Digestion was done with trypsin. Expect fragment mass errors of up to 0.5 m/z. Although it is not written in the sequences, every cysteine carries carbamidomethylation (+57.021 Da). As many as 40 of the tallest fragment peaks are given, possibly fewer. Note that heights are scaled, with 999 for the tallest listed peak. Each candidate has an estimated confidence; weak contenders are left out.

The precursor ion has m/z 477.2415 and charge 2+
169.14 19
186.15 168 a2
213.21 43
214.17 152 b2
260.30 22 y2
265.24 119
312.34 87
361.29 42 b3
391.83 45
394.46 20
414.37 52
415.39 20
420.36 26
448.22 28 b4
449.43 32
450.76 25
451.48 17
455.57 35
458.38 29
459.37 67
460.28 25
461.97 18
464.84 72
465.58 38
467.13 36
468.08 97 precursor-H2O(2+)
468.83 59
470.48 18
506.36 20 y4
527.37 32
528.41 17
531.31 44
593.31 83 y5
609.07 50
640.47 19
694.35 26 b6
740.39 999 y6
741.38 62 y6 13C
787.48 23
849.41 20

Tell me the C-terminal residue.
K (lysine).

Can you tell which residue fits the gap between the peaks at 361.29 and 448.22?
gap=86.93; residue=serine (S); residue mass=87.03

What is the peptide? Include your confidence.
  NVFSMDLK (0.99)

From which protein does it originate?
CD109 antigen (CGI_10023706, K1QTV1), residues 1739 to 1746 (not unique: other genes encoding it, 1).